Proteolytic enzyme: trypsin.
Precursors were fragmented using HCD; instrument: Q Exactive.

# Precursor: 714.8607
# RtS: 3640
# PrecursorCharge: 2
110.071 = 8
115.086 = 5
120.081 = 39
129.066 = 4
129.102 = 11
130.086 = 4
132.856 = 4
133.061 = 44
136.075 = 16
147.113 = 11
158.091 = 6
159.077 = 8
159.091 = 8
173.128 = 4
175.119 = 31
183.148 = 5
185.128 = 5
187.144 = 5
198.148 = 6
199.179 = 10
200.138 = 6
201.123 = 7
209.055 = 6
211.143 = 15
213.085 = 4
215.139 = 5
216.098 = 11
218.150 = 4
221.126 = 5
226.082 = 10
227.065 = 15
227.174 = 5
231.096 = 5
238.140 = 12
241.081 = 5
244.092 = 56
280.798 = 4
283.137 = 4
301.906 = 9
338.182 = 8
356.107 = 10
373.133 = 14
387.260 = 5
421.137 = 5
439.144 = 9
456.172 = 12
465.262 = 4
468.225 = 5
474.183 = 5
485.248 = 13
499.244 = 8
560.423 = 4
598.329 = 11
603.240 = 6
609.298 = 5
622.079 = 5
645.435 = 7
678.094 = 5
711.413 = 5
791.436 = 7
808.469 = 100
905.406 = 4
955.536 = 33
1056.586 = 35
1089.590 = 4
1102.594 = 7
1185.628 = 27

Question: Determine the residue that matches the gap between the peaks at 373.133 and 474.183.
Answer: They sit 101.050 apart, and that matches threonine (T) (residue mass 101.048).

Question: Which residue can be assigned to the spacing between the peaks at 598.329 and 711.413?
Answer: Gap: 113.084 | Match: leucine or isoleucine (L/I) | Residue mass: 113.084

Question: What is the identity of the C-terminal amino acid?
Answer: Arginine (R)

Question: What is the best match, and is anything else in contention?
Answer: DQETFPLIFYR (prob. 0.99)

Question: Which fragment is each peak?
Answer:
y1	175.119
y2	338.182
y3	485.248
y4	598.329
y5	711.413
y6	808.469
y7	955.536
y8	1056.586
y9	1185.628
b2	244.092
b3	373.133
b4	474.183
y1-NH3	158.091
y3-NH3	468.225
y6-NH3	791.436
b2-H2O	226.082
b2-NH3	227.065
b3-NH3	356.107
b4-H2O	456.172
b5-H2O	603.240
a2	216.098
internal PL-CO	183.148
internal LI-CO	199.179
internal PL	211.143
internal ET-H2O	213.085
internal LI	227.174
internal ET	231.096
immonium F	120.081
immonium Y	136.075

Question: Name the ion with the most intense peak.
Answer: At m/z 808.469 the ion is y6, which denotes the last 6 residues (PLIFYR), charge 1+.

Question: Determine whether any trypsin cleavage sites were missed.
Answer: None were missed.

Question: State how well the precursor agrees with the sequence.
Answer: Calculation gives m/z 714.8615, hence an error of -1.2 ppm.